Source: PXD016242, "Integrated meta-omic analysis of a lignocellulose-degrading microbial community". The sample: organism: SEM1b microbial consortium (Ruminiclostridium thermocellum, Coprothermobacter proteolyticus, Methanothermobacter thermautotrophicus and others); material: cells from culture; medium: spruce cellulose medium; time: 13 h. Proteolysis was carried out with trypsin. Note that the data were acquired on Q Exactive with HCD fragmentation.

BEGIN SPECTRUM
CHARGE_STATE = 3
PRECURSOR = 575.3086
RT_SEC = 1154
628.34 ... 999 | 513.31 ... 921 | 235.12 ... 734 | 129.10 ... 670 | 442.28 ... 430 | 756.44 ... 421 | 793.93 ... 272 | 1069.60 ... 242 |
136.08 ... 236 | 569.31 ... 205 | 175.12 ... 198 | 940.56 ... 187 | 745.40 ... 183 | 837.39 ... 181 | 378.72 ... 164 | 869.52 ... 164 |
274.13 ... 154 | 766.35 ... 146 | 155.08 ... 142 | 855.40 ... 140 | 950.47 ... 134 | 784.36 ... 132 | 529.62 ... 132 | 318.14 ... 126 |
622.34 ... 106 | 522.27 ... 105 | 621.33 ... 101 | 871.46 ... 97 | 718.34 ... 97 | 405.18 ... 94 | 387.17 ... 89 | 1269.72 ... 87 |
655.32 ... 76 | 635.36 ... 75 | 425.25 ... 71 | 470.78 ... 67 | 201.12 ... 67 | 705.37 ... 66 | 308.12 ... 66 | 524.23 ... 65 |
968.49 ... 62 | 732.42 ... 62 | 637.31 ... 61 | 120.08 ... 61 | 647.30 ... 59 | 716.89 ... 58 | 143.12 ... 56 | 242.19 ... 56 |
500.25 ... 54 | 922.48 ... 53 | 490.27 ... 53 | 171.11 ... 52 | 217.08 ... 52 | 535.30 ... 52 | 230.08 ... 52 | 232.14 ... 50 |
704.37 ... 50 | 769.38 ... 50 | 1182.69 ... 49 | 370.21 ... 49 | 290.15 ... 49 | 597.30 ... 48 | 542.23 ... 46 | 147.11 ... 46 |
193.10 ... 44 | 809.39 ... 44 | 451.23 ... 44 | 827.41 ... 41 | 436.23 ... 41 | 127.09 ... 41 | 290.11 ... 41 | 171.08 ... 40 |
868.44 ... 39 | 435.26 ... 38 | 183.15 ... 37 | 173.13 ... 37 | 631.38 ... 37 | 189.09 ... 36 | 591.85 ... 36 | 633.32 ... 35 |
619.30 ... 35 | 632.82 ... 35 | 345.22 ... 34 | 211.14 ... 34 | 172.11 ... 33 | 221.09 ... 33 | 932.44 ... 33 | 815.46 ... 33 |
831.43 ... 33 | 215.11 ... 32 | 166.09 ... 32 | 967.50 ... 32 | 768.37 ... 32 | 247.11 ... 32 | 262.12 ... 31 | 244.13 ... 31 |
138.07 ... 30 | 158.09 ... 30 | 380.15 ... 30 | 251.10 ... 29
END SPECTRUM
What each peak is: [(175.12, "y1 +R"), (232.14, "y2 +G"), (345.22, "y3 +L"), (442.28, "y4 +P"), (513.31, "y5 +A"), (628.34, "y6 +D"), (756.44, "y7 +K"), (378.72, "y7++"), (869.52, "y8 +L"), (435.26, "y8++"), (940.56, "y9 +A"), (470.78, "y9++"), (1069.60, "y10 +E"), (535.30, "y10++"), (1182.69, "y11 +I"), (591.85, "y11++"), (1269.72, "y12 +S"), (635.36, "y12++"), (716.89, "y13++ +Y"), (745.40, "y14++ +G"), (793.93, "y15++ +P"), (529.62, "y15+++"), (235.12, "b2 +HP"), (542.23, "b5 +GYS"), (655.32, "b6 +I"), (784.36, "b7 +E"), (855.40, "b8 +A"), (968.49, "b9 +L"), (158.09, "y1-NH3"), (215.11, "y2-NH3"), (425.25, "y4-NH3"), (370.21, "y7-NH3++"), (274.13, "b3-H2O"), (524.23, "b5-H2O"), (637.31, "b6-H2O"), (766.35, "b7-H2O"), (837.39, "b8-H2O"), (950.47, "b9-H2O"), (597.30, "b11-H2O++"), (632.82, "b12-H2O++"), (827.41, "a8"), (569.31, "prec-H2O+++"), (127.09, "int PG-CO"), (143.12, "int LG-CO"), (155.08, "int PG"), (171.11, "int LG"), (173.13, "int SI-CO"), (183.15, "int PL-CO"), (193.10, "int GY-CO"), (201.12, "int SI"), (211.14, "int PL"), (221.09, "int GY"), (242.19, "int LK"), (244.13, "int KD"), (251.10, "int YS"), (290.11, "int GYS-H2O"), (308.12, "int GYS"), (318.14, "int PGY"), (405.18, "int PGYS"), (647.30, "int PGYSIE"), (136.08, "imm(Y)"), (633.32, "b12-H2O++ iso1")]
Match: HPGYSIEALKDAPLGR - 0.99
PTMs: none | Chemical formula: C77H122N22O23 | Theoretical neutral mass: 1722.9053 Da | Bonds covered: 15 of 15 | Source protein: phosphoserine transaminase (Cthe_0295, A3DC54) | Protein positions: 20-35 | Protein's organism: Acetivibrio thermocellus | Residues whose order the peaks leave open: none
Probable co-eluting peptide: TDYM[+15.9949]VAFER, 2+, precursor 574.26. Ions: b2 217.08, b3 380.15, y3 451.23, y4 522.27, y5 621.33, y6 768.37